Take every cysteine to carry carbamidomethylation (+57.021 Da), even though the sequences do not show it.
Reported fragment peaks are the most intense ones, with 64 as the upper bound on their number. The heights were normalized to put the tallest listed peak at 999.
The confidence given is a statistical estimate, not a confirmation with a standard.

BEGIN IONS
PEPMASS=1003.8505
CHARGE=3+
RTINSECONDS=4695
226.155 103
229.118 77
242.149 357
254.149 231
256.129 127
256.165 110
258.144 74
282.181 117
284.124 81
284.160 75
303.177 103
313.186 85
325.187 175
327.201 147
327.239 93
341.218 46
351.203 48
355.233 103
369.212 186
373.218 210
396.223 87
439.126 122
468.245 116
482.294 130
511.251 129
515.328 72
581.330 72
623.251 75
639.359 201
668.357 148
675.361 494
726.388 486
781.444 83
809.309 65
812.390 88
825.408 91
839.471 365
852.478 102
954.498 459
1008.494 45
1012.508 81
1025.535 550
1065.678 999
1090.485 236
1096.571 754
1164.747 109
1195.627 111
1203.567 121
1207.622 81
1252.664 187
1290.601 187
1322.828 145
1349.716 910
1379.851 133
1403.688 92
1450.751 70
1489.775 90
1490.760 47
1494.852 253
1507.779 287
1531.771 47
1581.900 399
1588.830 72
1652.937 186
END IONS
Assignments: 373.22: y3; 639.36: y5; 726.39: y6; 839.47: y7; 954.50: y8; 1025.54: y9; 1096.57: y10; 1195.63: y11; 1252.66: y12; 1349.72: y13; 675.36: y13^2+; 1450.75: y14; 1507.78: y15; 369.21: b4; 482.29: b5; 668.36: b7; 781.44: b8; 852.48: b9; 1012.51: b10; 1290.60: b12; 1403.69: b13; 1489.78: y15-18; 1490.76: y15-17; 1588.83: y16-18; 351.20: b4-18; 341.22: a4; 229.12: internal DI; 242.15: internal AIG; 254.15: internal PGV; 256.13: internal SPA; 258.14: internal VGT; 282.18: internal PAI; 325.19: internal PGVA; 396.22: internal PGVAA; 439.13: internal CYD; 468.25: internal PAIGE; 511.25: internal PGVAAD; 581.33: internal PAIGEL
Proposed peptide: LSPAIGELACYDIVGTPGVAADLSH[Oxidation]IPTR
P(correct): 70%
Runners-up: something unlisted [30%]
Precursor neutral mass: 3008.530 Da

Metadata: The sample was taken from Phaeodactylum tricornutum. The sample was digested using trypsin. Instrument of acquisition: Q Exactive Plus.